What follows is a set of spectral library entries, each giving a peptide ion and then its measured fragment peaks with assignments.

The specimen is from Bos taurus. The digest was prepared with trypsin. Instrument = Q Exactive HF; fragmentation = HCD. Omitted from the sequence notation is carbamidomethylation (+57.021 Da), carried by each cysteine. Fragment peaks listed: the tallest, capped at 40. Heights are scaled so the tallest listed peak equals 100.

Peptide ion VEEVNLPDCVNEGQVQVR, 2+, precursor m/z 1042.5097
155.622 4
175.119 7 y1
201.123 3 a2
214.119 5 int VN
229.119 14 b2
274.187 3 y2
303.985 12
325.151 4 int EVN-H2O
327.203 6 int VNL
343.162 4 int EVN
358.161 20 b3
402.246 7 y3
429.230 3
456.247 5 int EVNL
457.232 5 b4
501.314 5 y4
554.243 4 b5-NH3
567.272 5
568.265 4
571.273 6 b5
585.286 12
621.295 3
656.365 3 a6
667.326 6 b6-NH3
684.357 14 b6
686.394 9 y6
700.827 11 y12++
757.358 5
757.879 3
815.441 6 y7
929.483 12 y8
1028.540 3 y9
1188.582 9 y10
1382.582 3
1383.630 3 y12-NH3
1400.264 5
1400.660 100 y12
1513.716 14
1627.789 9 y14
1628.790 11 y14 isotope
Estimated confidence: high

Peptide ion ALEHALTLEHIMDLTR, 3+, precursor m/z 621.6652
157.133 34 a2
175.119 14 y1
185.128 28 b2
187.107 15
187.145 17
207.111 12
267.109 22 int EH
303.983 51
389.251 24 y3
401.713 19
423.231 11
443.234 38 y7++
451.234 11 b4
504.277 16 y4
517.276 29 y13+++
522.268 15 b5
553.255 13
554.282 12
554.621 25
558.298 49 b10++
560.292 22 y14+++
560.626 33 y14+++ isotope
614.832 19 b11++
635.319 100 y5
671.368 13 y11++
706.884 45 y12++
718.393 11 b7-H2O
736.395 11 b7
748.410 49 y6
775.409 22 y13++
775.902 11
794.407 11 b14++
830.936 12 y14-H2O++
839.917 13 y14++
849.499 11 b8
885.457 25 y7
886.481 13
978.526 32 b9
1014.516 12 y8
1394.786 13
Estimated confidence: high

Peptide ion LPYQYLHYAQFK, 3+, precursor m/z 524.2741
147.113 27 y1
175.090 8
175.119 17
185.165 19
201.123 100
215.849 13
215.874 92
226.181 17
229.117 16
233.128 24
260.197 21
261.122 9
292.128 10
294.182 8 y2
304.000 23
378.236 15
389.181 14 int PYQ
444.241 9
447.192 8
447.724 12
486.576 39
492.760 10
493.272 20
515.247 8
519.277 8
590.794 16 y9-NH3++
599.312 8 y9++
642.323 10
656.342 22 y5
672.428 23
680.840 29 y10++
729.361 10 y11++
755.467 16
793.397 15 y6
813.467 12
819.463 45
850.433 10
906.485 11 y7
921.473 9
1069.550 18 y8
Estimated confidence: high